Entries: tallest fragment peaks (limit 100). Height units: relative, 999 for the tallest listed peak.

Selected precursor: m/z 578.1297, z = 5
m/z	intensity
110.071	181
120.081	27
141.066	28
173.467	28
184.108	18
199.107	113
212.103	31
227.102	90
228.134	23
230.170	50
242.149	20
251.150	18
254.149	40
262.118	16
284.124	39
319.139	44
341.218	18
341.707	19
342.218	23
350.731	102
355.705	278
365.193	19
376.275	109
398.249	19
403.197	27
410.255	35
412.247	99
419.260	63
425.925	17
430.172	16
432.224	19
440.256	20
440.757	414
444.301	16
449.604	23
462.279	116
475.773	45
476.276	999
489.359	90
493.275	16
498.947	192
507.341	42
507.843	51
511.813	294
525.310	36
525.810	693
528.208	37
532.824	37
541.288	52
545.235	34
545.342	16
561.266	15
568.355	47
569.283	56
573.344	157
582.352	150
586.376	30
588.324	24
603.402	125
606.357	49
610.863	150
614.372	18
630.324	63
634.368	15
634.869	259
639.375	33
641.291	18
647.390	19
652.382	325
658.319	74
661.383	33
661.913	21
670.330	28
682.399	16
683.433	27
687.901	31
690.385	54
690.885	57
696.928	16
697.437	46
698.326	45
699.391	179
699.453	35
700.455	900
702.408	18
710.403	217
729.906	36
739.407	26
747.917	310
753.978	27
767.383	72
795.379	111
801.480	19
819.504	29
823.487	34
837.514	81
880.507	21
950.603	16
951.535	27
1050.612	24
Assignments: 110.071 is Imm-H, 120.081 is Imm-F, 184.108 is PN-CO internal, 199.107 is PE-CO internal, 212.103 is PN internal, 227.102 is PE internal, 228.134 is NL internal, 230.170 is tag ion, 242.149 is IGA internal, 251.150 is HI internal, 262.118 is FN internal, 284.124 is PEG internal, 319.139 is GFN internal, 341.218 is IGAV internal, 342.218 is y4-NH3++, 350.731 is y4++, 355.705 is b4++, 365.193 is NLH internal, 376.275 is y1, 412.247 is b5++, 419.260 is y5++, 432.224 is GFNL internal, 440.757 is b6++, 444.301 is b2, 476.276 is b7++, 489.359 is y2, 493.275 is LEHI internal, 498.947 is y11+++, 525.810 is b8++, 532.824 is y7++, 545.235 is PEGFN internal, 573.344 is b3, 582.352 is b9++, 586.376 is y3-NH3, 603.402 is y3, 606.357 is y8++, 610.863 is b10++, 634.869 is y9++, 652.382 is b11-H2O++, 658.319 is PEGFNL internal, 661.383 is b11++, 683.433 is y4-NH3, 687.901 is b12-H2O++, 690.385 is y10-H2O++, 690.885 is y10-H2O++ isotope, 699.391 is y10++, 700.455 is y4, 710.403 is b4, 739.407 is y11-NH3++, 747.917 is y11++, 823.487 is b5, 837.514 is y5, 880.507 is b6, 950.603 is y6, 1050.612 is b8
Peptide: [+229.1629]-TLEHIGAVIGTAPEGFNLHPNLK[+229.1629] (very high)
Calculated monoisotopic mass: 2885.6169 Da
Share of listed intensity explained: 80%
Backbone bonds with an ion: 21 of 22
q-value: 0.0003
Measured neutral mass: 2885.612 Da

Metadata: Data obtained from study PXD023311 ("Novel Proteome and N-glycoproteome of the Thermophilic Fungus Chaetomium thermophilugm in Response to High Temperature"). Organism: Thermochaetoides thermophila. Sample conditions: strain: CGMCC 3.17990; material: mycelium; medium: CCM medium; time: 3 days growth; temperature: 30, 50 and 55 °C mixed in one TMT set; fraction: 17. The peptides come from proteins digested with trypsin. Instrument used: Q Exactive Plus. Fragmentation used: HCD.